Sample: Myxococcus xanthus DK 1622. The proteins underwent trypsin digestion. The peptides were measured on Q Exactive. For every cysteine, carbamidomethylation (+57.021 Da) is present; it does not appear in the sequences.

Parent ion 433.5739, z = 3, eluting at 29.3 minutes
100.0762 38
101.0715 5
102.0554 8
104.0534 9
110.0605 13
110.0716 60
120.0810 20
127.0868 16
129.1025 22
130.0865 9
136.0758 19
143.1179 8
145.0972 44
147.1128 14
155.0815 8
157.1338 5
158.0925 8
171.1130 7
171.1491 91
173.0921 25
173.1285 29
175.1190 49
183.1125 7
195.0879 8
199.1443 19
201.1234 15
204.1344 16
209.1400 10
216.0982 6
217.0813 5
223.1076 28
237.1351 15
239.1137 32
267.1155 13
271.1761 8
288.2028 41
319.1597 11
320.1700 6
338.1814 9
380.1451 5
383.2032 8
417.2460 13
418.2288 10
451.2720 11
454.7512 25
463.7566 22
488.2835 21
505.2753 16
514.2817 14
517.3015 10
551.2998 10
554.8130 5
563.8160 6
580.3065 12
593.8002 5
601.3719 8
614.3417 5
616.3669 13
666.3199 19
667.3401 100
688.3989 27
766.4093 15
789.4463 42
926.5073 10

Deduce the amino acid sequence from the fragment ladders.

The precursor, m/z 433.5739 with charge state 3+, has neutral mass 1297.700 Da.

We read the y series from the C-terminus, starting from water plus a proton (19.018):
y1 175.1190: +156.1012 = R
y2 288.2028: +113.0838 = L/I
y3 417.2460: +129.0432 = E
y4 488.2835: +71.0375 = A
y5 601.3719: +113.0884 = L/I
y6 688.3989: +87.0270 = S
y7 789.4463: +101.0474 = T
y8 926.5073: +137.0610 = H
Last y ion to MH+: 372.20 = an unassigned stretch

Together the steps give [372.20]HTSLAELR, with each open stretch written as its mass. Each L may be isoleucine.

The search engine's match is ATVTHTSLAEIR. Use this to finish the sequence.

- ATVT: calculated 372.201, observed 372.20
Calculated mass 1297.699 Da; observed 1297.700 Da.

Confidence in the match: secure
Interpreted peaks:
* 175.1190 = y1+
* 288.2028 = y2+
* 417.2460 = y3+
* 488.2835 = y4+
* 601.3719 = y5+
* 688.3989 = y6+
* 789.4463 = y7+
* 926.5073 = y8+
* 463.7566 = y8++
* 514.2817 = y9++
* 563.8160 = y10++
* 614.3417 = y11++
* 173.0921 = b2+
* 158.0925 = y1-NH3+
* 271.1761 = y2-NH3+
* 454.7512 = y8-H2O++
* 505.2753 = y9-H2O++
* 554.8130 = y10-H2O++
* 155.0815 = b2-H2O+
* 145.0972 = a2+
* 320.1700 = internal-VTH-H2O
* 338.1814 = internal-VTH
* 102.0554 = imm E
* 110.0716 = imm H